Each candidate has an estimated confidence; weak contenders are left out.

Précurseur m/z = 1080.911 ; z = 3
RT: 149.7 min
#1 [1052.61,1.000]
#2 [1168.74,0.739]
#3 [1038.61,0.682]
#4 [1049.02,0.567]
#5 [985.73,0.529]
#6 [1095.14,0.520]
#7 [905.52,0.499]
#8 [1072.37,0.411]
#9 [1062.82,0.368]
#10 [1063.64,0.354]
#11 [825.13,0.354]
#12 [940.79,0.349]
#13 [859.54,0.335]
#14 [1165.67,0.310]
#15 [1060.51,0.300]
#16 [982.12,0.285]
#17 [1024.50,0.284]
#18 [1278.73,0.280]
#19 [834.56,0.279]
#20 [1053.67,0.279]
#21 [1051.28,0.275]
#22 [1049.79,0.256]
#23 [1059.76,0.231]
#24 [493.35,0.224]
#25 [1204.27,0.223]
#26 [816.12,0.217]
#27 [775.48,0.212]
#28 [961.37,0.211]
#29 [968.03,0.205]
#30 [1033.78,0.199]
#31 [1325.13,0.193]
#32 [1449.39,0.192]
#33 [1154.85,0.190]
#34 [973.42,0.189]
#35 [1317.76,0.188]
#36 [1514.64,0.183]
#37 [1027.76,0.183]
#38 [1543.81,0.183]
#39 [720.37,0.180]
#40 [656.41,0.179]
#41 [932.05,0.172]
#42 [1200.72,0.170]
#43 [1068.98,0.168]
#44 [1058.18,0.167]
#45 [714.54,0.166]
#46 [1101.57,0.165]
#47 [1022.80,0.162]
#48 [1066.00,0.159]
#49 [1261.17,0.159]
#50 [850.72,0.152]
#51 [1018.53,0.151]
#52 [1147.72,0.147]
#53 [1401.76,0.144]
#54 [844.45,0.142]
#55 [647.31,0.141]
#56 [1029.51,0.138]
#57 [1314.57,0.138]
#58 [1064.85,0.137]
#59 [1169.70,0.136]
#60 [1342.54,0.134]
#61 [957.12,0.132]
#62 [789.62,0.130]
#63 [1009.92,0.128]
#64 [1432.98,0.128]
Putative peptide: [TMT6plex]-AVLK[TMT6plex]DPNDHTVC[Trioxidation]YLLFANQSEK[TMT6plex] (confidence 0.85)
Modifications: a TMT 6/10/11-plex tag on the N-terminus, a TMT 6/10/11-plex tag on K4, trioxidation on C12 and a TMT 6/10/11-plex tag on K22
Molecular formula: C135[13C]12H233N32[15N]3O44S
Calculated monoisotopic mass: 3239.7105 Da
Explained intensity: 45%
From protein: NADH-cytochrome b5 reductase 3 (Cyb5r3, Q9DCN2)
Organism: Mus musculus
Observed mass: 3239.711 Da
Matched peaks:
493.35	b5(2+)
656.41	b8(2+)
720.37	y4
775.48	b10(2+)
816.12	b11-H2O(2+)
825.13	b11(2+)
834.56	y5
905.52	y6
982.12	b13(2+)
985.73	b5
1038.61	b14(2+)
1052.61	y7
1053.67	y7 13C
1095.14	b15(2+)
1165.67	y8
1168.74	b16(2+)
1204.27	b17(2+)
1261.17	b18(2+)
1278.73	y9
1325.13	b19(2+)

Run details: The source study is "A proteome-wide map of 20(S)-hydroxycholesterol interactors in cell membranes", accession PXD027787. The sample was prepared from Mus musculus. Experimental condition: strain: NIH3T3; material: cell lysate; extract: biotinylated 20(S)-hydroxycholesterol probe pulldown; method: TMT6plex labelling, real-time search. For digestion, trypsin was used. The method of fragmentation was CID. Fragment m/z values are accurate only to about 0.5.